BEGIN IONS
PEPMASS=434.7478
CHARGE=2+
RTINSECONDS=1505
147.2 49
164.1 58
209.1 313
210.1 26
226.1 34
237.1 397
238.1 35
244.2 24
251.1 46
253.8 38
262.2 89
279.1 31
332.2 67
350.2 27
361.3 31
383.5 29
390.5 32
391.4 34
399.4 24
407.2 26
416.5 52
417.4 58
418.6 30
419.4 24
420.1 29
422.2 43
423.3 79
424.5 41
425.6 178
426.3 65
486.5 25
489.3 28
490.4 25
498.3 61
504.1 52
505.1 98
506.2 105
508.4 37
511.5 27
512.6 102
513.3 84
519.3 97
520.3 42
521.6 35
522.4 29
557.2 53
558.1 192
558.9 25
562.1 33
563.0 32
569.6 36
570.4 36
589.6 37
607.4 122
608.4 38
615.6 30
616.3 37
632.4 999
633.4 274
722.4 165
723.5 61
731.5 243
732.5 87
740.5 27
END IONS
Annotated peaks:
632.4	y6
237.1	b2
209.1	a2
633.4	y6 13C
731.5	y7
425.6	precursor-H2O²⁺
722.4	b7
607.4	b6
519.3	y5
262.2	y2
732.5	y7 13C
332.2	b3-H2O
723.5	b7 13C
147.2	y1
520.3	y5 13C
608.4	b6 13C
508.4	b5
361.3	y3
350.2	b3
Assignment: HVLSAVDK (firm)
PTMs: none
Precursor mass error: -0.4 ppm
Bonds covered: 6 of 7
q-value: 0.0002
From protein: Anaerobic nitric oxide reductase flavorubredoxin (FlRd) (FlavoRb) (norV, Q18B19)
Taxon: Clostridioides difficile
Neutral mass: 867.481 Da
Residues whose order the peaks leave open: S4-A5

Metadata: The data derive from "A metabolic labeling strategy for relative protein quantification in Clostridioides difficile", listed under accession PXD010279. The sample analysed here came from Clostridioides difficile 630. Conditions of this sample: strain: 630Δerm; material: cells; extract: cytosolic protein fraction; medium: brain heart infusion (BHI) complex medium; time: late exponential phase; internal standard: 15N-labelled cells grown on 15N-CDCM. Cleaved with trypsin. MS2 spectra: CID, acquired on LTQ Orbitrap Velos. The fragment scans are low resolution (about ±0.5 m/z).